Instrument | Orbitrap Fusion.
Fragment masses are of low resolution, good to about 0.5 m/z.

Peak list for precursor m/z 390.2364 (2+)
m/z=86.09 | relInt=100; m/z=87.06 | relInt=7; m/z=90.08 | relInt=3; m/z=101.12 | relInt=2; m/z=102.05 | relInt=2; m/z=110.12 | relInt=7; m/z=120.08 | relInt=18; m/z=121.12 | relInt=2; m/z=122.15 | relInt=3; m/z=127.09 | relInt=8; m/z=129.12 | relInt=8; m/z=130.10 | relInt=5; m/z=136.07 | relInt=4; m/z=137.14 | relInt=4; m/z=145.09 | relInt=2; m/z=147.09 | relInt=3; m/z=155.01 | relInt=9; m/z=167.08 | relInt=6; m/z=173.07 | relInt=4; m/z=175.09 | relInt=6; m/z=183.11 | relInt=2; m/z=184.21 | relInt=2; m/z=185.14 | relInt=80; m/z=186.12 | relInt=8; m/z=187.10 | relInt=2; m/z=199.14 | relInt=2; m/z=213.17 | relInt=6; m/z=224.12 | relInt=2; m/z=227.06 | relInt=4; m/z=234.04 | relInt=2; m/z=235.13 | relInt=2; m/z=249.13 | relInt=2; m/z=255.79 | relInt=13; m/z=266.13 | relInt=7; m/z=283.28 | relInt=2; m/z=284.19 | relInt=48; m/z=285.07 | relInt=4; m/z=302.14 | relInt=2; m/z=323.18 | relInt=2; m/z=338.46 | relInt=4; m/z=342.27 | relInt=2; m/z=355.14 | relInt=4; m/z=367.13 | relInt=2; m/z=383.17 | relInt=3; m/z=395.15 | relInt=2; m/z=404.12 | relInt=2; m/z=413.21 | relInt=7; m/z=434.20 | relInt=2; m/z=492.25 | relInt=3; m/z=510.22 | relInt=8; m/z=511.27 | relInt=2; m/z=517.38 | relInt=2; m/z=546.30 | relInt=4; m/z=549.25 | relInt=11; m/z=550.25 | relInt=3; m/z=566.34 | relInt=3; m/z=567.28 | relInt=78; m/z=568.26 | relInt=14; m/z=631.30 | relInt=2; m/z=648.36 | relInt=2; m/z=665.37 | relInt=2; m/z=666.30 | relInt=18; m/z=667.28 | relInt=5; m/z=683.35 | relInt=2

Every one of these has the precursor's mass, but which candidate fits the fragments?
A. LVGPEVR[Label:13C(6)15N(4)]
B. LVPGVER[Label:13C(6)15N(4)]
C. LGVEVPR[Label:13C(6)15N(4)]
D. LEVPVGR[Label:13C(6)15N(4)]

Option A. Matches among the b and y ions: 9 for A, 7 for B, 4 for C and 3 for D.

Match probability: 99%
Interpreted peaks: 284.19 = y2 | 413.21 = y3 | 510.22 = y4 | 255.79 = y4++ | 567.28 = y5 | 666.30 = y6 | 213.17 = b2 | 167.08 = y1-H2O | 266.13 = y2-H2O | 492.25 = y4-H2O | 549.25 = y5-H2O | 185.14 = y1 or a2 | 511.27 = y4 13C | 568.26 = y5 13C | 667.28 = y6 13C